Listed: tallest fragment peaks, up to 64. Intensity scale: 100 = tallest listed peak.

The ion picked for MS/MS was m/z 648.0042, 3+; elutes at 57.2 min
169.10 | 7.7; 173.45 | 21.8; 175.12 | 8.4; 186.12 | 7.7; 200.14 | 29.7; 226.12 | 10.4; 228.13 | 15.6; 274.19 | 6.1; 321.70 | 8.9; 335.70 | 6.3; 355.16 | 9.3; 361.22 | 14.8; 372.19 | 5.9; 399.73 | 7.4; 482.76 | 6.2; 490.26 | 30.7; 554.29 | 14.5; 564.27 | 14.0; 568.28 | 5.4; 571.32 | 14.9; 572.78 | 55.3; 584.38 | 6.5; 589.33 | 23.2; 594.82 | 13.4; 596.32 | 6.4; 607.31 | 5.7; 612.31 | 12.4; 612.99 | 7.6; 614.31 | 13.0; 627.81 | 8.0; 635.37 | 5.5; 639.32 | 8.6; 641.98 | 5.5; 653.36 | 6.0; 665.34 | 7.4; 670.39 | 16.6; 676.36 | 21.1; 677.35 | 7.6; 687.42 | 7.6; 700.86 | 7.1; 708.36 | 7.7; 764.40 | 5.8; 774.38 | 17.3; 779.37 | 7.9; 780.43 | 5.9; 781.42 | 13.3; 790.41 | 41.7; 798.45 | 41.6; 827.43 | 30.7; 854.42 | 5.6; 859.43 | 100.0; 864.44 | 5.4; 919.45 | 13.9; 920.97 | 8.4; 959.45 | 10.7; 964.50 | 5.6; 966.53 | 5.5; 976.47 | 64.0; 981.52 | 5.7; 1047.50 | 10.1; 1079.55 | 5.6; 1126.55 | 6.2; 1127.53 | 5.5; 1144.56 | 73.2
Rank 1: GKLTGNVQPAGENSVESVR - 99%
Modifications: none; Chemical formula: C80H136N26O30; Calculated mass: 1940.9916 Da; Precursor mass error: -0.4 ppm; Cleavages seen: 14 of 18; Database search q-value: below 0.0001; Protein: Indolepyruvate oxidoreductase subunit IorA (iorA, C0CU10); Neutral mass: 1940.991 Da; Order taken from the database: G1-K2, L3-N6
Ion assignments: 175.12 = y1 | 274.19 = y2 | 361.22 = y3 | 490.26 = y4 | 589.33 = y5 | 676.36 = y6 | 790.41 = y7 | 919.45 = y8 | 976.47 = y9 | 1047.50 = y10 | 1144.56 = y11 | 572.78 = y11++ | 186.12 = b2 | 571.32 = b6 | 670.39 = b7 | 335.70 = b7++ | 798.45 = b8 | 399.73 = b8++ | 966.53 = b10 | 959.45 = y9-NH3 | 1126.55 = y11-H2O | 1127.53 = y11-NH3 | 564.27 = y11-NH3++ | 627.81 = y12-H2O++ | 169.10 = b2-NH3 | 554.29 = b6-NH3 | 653.36 = b7-NH3 | 780.43 = b8-H2O | 781.42 = b8-NH3 | 568.28 = b12-NH3++ | 200.14 = int(VQ-CO) | 226.12 = int(QP) | 228.13 = int(VQ) | 355.16 = int(PAGE) | 372.19 = int(TGNV)

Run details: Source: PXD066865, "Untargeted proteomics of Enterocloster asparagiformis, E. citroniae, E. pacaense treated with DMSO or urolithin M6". Experimental condition: material: cell lysate; treatment: vehicle (DMSO); time: 4 h. Proteins were cut into peptides with trypsin. Spectrometer: Orbitrap Fusion.